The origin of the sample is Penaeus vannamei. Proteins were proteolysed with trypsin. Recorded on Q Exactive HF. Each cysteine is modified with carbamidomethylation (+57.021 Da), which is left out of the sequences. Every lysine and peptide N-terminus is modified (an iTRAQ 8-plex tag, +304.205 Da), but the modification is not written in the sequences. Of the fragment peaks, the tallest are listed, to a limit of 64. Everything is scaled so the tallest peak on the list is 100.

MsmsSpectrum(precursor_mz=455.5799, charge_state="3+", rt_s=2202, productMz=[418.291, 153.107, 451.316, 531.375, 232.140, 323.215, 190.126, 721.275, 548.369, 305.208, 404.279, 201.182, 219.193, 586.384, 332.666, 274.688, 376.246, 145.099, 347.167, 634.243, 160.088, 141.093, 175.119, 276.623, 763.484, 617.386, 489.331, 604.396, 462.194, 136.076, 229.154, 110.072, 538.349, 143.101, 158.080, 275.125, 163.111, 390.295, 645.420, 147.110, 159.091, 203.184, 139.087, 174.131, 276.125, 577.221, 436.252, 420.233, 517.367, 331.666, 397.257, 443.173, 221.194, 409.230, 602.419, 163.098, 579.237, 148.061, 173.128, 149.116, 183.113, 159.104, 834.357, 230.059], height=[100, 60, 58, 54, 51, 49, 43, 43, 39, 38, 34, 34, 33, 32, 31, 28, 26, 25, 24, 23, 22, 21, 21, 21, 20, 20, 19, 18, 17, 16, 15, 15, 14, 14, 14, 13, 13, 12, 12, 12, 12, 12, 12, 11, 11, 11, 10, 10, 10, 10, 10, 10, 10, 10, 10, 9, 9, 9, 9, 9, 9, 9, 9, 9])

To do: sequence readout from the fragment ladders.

The precursor ion (m/z 455.5799, charge 3+) has a neutral mass of 1363.718 Da.

Take water plus a proton (19.018) as the start and read the y series from the C-terminus:
y1 175.119: +156.101 = R
y2 232.140: +57.021 = G
y3 347.167: +115.027 = D
y4 462.194: +115.027 = D
y5 577.221: +115.027 = D
y6 634.243: +57.022 = G
y7 721.275: +87.032 = S
y8 834.357: +113.082 = L/I
How far from the last y ion to MH+? 530.37 = a mass that would fit L/I + L/I, after taking off the terminal +304.21

That gives [530.37]LSGDDDGR; these steps do not settle the rest. Any L could be I.

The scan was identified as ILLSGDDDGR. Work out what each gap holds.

(itraq8)-IL weighs 530.373, for the gap of 530.37.
Total: 1363.725 Da calculated, 1363.718 Da from the precursor.

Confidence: confident, 99%
Matched peaks:
m/z 175.119: y1
m/z 232.140: y2
m/z 347.167: y3
m/z 462.194: y4
m/z 577.221: y5
m/z 634.243: y6
m/z 721.275: y7
m/z 834.357: y8